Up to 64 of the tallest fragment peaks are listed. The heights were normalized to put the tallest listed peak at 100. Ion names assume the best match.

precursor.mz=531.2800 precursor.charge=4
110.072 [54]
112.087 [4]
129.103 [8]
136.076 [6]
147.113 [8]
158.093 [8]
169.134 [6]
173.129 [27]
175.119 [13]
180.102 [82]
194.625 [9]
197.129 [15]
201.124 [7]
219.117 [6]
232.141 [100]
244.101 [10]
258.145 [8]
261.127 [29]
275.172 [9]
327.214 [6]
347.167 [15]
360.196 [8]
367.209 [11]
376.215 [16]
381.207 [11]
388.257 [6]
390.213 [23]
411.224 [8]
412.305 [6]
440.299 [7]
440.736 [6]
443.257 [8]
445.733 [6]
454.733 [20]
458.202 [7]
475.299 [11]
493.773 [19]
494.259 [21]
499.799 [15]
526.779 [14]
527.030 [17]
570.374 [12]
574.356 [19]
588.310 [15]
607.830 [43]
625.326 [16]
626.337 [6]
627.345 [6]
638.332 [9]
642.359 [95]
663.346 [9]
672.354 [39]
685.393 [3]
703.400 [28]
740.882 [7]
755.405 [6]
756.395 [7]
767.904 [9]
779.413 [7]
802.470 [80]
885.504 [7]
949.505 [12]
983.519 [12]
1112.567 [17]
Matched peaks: 232.141 [y2]; 642.359 [b6]; 110.072 [imm(H)]; 607.830 [y10++]; 672.354 [y11++]; 173.129 [internal LS-CO]; 390.213 [b7++]; 494.259 [y12+++]; 454.733 [b8++]; 493.773 [y8++]; 527.030 [precursor-NH3++++]; 625.326 [b6-NH3]; 347.167 [y3]; 588.310 [y5]; 526.779 [precursor-H2O++++]; 175.119 [y1]; 381.207 [b7-H2O++]; 663.346 [y11-H2O++]; 767.904 [b13++]; 638.332 [b11-NH3++]; 158.093 [y1-NH3]; 258.145 [internal GLS]; 779.413 [b7]; 201.124 [internal LS]; 440.299 [b4]; 458.202 [y4-NH3]; 740.882 [y12++]; 445.733 [b8-H2O++]; 327.214 [b3]; 412.305 [a4]; 112.087 [imm(R-NH3)]
Potential peptides: {"RLGLSDHEIDRLELQN[+0.9840]GR": "99%"}
Modified residues: deamidation on N16; Formula: C88H148N30O31; Share of listed intensity explained: 57%; Stretches of unproven order: R1-G3, S5-D6, I9-D10, R11-E13, L14-Q15
Likely also present: IM[+15.9949]VEVSLQK (2+, m/z 531.80): 147.113 [y1]; 261.127 [b2]; 275.172 [y2]; 360.196 [b3]; 388.257 [y3]; 574.356 [y5]; 703.400 [y6]; 802.470 [y7]; 949.505 [y8]

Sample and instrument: Species of origin: Homo sapiens. Cleavage enzyme: trypsin. Fragmentation by HCD.